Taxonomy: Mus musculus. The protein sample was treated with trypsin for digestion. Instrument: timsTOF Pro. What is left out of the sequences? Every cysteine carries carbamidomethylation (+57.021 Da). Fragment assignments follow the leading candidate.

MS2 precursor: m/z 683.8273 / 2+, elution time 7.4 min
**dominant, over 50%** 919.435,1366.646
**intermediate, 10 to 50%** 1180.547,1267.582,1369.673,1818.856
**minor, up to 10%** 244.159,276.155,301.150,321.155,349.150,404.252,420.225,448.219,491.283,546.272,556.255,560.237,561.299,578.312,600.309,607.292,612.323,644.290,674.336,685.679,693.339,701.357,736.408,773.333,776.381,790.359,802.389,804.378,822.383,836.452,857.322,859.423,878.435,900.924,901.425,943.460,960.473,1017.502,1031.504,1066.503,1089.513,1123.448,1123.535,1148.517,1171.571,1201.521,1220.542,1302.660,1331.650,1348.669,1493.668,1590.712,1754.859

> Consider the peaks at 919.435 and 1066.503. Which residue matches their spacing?
The gap comes to 147.068. The residue that fits is phenylalanine (F), residue mass 147.068.

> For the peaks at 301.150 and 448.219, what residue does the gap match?
They sit 147.069 apart, and that matches phenylalanine (F) (residue mass 147.068).

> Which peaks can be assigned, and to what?
ion	m/z
y2 +EK	276.16
y3 +K	404.25
y4 +S	491.28
y5 +S	578.31
y6 +D	693.34
y7 +E	822.38
y8 +P	919.44
y9 +F	1066.50
y10 +G	1123.54
y11 +G	1180.55
y12 +S	1267.58
b4	301.15
b5 +F	448.22
b12	1220.54
y7-H2O	804.38
y8-H2O	901.43
a5	420.23
precursor	1366.65
int. SGGF	349.15
int. PEDSSK	644.29

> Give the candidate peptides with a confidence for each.
VSGGFPEDSSKEK
Estimated confidence: confident
Probable second peptide in the scan: TKPVESM(ox)LEGTGTTSAHGTK [z=3] - y6 600.31, y7 701.36, y9 859.42, y10 960.47, y11 1017.50, b9 1031.50, y18 1818.86